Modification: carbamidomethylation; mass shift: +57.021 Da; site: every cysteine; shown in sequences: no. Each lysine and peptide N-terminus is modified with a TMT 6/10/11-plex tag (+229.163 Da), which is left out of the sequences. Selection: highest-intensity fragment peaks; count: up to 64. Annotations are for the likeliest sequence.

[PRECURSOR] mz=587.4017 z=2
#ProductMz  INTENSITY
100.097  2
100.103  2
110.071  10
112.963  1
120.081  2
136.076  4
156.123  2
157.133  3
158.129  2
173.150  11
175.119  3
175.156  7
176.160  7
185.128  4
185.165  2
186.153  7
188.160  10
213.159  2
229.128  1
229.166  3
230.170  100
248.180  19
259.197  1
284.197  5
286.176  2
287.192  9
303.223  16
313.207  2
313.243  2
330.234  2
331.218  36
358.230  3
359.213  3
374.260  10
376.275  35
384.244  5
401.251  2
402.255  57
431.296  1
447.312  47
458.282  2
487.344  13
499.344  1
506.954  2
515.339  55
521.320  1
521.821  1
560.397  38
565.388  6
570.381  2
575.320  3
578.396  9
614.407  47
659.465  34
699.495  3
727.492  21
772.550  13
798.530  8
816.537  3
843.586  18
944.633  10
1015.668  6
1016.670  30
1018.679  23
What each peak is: y1 +K = 376.275, y2 +A = 447.312, y3 +I = 560.397, y4 +V = 659.465, y4++ = 330.234, y5 +I = 772.550, y6 +A = 843.586, b1 +T = 331.218, b2 +A = 402.255, b3 +I = 515.339, b4 +V = 614.407, b5 +I = 727.492, b6 +A = 798.530, b2-H2O = 384.244, a1 = 303.223, a2 = 374.260, a3 = 487.344, a5 = 699.495, p-H2O++ = 578.396, AI-CO internal = 157.133, AI internal = 185.128, IV-CO internal = 185.165, IV internal = 213.159, AIV internal = 284.197, cleaved tag = 230.170
Best hit: TAIVIAK
How sure: almost certain
PTMs: only the fixed ones
Molecular formula: C49[13C]8H102N10[15N]2O13
Matched intensity: 74%
Bond coverage: 6 of 6
Protein: Profilin (pfn1, A0A669DI28)
Measured neutral mass: 1172.789 Da

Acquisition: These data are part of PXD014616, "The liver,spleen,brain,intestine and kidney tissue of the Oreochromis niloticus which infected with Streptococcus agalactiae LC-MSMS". The sample was sourced from Oreochromis niloticus niloticus. Tissue lysis in urea/SDS, reduction, alkylation, trypsin digestion, TMT labelling, pooling, high-pH reversed-phase fractionation, then nanoLC C18 with Q Exactive MS/MS (m/z 350-1300). Peptides were produced with trypsin as the protease. Spectra were acquired by HCD fragmentation; the instrument was Q Exactive.